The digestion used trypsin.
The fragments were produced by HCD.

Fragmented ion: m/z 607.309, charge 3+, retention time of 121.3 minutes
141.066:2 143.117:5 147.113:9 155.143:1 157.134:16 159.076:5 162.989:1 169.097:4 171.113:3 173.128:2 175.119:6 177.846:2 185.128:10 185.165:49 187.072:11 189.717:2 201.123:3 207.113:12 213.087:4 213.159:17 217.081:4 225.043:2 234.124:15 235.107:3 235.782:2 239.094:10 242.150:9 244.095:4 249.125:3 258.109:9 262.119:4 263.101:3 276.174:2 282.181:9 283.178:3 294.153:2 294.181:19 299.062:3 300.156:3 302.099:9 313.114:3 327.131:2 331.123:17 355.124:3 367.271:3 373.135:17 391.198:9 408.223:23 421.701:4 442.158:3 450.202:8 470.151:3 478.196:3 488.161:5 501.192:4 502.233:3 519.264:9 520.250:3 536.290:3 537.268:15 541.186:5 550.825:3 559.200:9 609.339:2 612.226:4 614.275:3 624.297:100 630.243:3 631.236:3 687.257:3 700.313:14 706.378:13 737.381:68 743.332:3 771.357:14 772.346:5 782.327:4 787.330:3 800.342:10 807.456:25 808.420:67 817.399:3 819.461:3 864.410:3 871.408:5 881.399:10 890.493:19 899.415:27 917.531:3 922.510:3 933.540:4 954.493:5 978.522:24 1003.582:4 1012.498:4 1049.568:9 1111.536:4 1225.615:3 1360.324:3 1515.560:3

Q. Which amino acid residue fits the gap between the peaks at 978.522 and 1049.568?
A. The separation is 71.046, consistent with alanine (A) at residue mass 71.037.

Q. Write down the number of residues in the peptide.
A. Length: 18 residues.

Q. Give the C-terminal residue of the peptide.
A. K, that is, lysine.

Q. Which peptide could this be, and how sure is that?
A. IVN(+0.98)AADDAAGLAISENFK
Conf.: fairly high

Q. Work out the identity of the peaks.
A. GL-28 internal (143.117), y1 (147.113), LA-28 internal (157.134), N(+0.98)A-28 internal (159.076), GL internal (171.113), IS-28 internal (173.128), LA internal (185.128), a2 (185.165), N(+0.98)A internal (187.072), IS internal (201.123), b2 (213.159), SE internal (217.081), NF-28 internal (234.124), AGL internal (242.150), EN internal (244.095), N(+0.98)AA internal (258.109), NF internal (262.119), y2 (294.181), ADD internal (302.099), SEN-18 internal (313.114), SEN internal (331.123), N(+0.98)AAD internal (373.135), y3-17 (391.198), y3 (408.223), SENF internal (478.196), y4 (537.268), y5 (624.297), b7 (700.313), y6 (737.381), b8 (771.357), y7 (808.420), b10-18 (881.399), b10 (899.415), y9 (978.522), b11 (1012.498), y10 (1049.568)

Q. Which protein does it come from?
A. Flagellin (AZI86_09405, A0A150WRX7, Bdellovibrio bacteriovorus), residues 38 to 55 (other genes whose proteins hold it: 4).

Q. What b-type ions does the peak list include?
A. b2, b7, b8, b10 and b11.

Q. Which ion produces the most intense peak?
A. m/z 624.297 is labelled y5, which refers to the last 5 residues (SENFK), charge 1+.

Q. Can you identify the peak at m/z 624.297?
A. At m/z 624.297: y5, corresponding to the last 5 residues (SENFK), charge 1+.